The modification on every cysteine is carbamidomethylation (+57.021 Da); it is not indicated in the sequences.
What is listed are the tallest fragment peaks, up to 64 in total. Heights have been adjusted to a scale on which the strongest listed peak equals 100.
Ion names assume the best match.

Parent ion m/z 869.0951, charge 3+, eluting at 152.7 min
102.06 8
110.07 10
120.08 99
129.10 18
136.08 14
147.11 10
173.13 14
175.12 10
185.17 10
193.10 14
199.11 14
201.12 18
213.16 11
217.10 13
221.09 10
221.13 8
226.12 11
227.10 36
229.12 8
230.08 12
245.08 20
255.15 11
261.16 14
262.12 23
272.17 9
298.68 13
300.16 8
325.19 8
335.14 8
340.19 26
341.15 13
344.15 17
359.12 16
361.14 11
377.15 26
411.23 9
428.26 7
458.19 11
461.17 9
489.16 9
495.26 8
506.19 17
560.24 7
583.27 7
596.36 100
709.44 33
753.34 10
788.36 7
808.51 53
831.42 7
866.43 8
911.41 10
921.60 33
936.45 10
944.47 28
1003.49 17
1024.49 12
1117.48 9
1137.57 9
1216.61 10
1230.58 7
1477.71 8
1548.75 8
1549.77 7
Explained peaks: 147.11 y1 +K; 261.16 y2 +N; 495.26 y4 +SF; 753.34 y6 +EE; 866.43 y7 +L; 1003.49 y8 +H; 1216.61 y10 +NV; 1477.71 y12 +NF; 1548.75 y13 +A; 831.42 y14++ +L; 944.47 y16++ +PE; 262.12 b2 +FN; 377.15 b3 +D; 506.19 b4 +E; 129.10 y1-H2O; 489.16 b4-NH3; 340.19 internal-LPE; 344.15 internal-DEV; 359.12 internal-NDE; 411.23 internal-PELA; 458.19 internal-NDEV; 102.06 immonium E; 110.07 immonium H; 120.08 immonium F
Assignment: FNDEVLPELANFNVHLEESFNK
Confidence: firm
Also possible: none close
PTMs: none
Precursor mass error: +5.3 ppm
Protein match: Reticulon-like protein (CAALFM_C404800WA, A0A1D8PM53)
Location: 132-153
Neutral mass: 2604.263 Da

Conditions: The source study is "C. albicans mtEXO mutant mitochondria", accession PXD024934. This one is from Candida albicans. Sample details: material: isolated mitochondria; extract: FASP trypsin digest. Peptides were produced with trypsin as the protease. Instrument: LTQ Orbitrap Elite; fragmentation: HCD.